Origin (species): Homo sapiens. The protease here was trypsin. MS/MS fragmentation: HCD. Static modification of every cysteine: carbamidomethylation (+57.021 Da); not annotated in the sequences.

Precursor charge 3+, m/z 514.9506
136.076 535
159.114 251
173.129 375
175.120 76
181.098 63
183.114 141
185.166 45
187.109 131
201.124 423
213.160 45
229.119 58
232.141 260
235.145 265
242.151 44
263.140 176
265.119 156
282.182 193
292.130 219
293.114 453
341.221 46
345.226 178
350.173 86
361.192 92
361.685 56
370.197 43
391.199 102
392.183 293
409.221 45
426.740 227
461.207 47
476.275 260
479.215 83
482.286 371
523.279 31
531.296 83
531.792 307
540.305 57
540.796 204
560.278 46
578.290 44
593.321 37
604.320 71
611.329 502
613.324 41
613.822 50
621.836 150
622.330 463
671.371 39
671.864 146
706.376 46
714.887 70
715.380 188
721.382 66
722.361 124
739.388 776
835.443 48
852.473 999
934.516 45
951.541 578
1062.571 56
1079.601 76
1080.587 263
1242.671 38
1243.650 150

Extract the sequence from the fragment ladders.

In neutral form, the 3+ precursor at m/z 514.9506 has a mass of 1541.830 Da.

Reading from the C-terminal end, the y series starts at water plus a proton (19.018):
y1 175.120: +156.102 = R
y2 232.141: +57.021 = G
y3 345.226: +113.085 = L/I
y4 482.286: +137.060 = H
y5 611.329: +129.043 = E
y6 739.388: +128.059 = Q
y7 852.473: +113.085 = L/I
y8 951.541: +99.068 = V
y9 1080.587: +129.046 = perhaps E
y10 1243.650: +163.063 = Y
From the end of the y ladder to the whole peptide (MH+): 299.19 = an open gap

Putting the steps together: {299.19}Y{129.046}VLQEHLGR. This is not a full sequence. Each L may be isoleucine.

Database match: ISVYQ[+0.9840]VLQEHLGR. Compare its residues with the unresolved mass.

ISV weighs 299.185, for the gap of 299.19.
Q[+0.9840] weighs 129.043, for the gap of 129.046.
Calculated mass 1541.820 Da; observed 1541.830 Da.

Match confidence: 99%
Ion assignments:
175.120,y1
232.141,y2
345.226,y3
482.286,y4
611.329,y5
739.388,y6
370.197,y6(2+)
852.473,y7
426.740,y7(2+)
951.541,y8
476.275,y8(2+)
1080.587,y9
540.796,y9(2+)
1243.650,y10
622.330,y10(2+)
671.864,y11(2+)
715.380,y12(2+)
201.124,b2
593.321,y5-H2O
721.382,y6-H2O
722.361,y6-NH3
361.192,y6-H2O(2+)
361.685,y6-NH3(2+)
835.443,y7-NH3
934.516,y8-NH3
1062.571,y9-H2O
531.792,y9-H2O(2+)
613.324,y10-H2O(2+)
706.376,y12-H2O(2+)
183.114,b2-H2O
282.182,b3-H2O
173.129,a2
159.114,int(SV-CO)
185.166,int(VL-CO)
187.109,int(SV)
213.160,int(VL)
229.119,int(Q[+0.9840]V)
235.145,int(VY-CO)
242.151,int(LQ)
263.140,int(VY)
265.119,int(YQ[+0.9840]-CO)
293.114,int(YQ[+0.9840])
341.221,int(VLQ)
350.173,int(SVY)
392.183,int(VYQ[+0.9840])
479.215,int(SVYQ[+0.9840])
136.076,immonium Y
613.822,y10-H2O(2+) 13C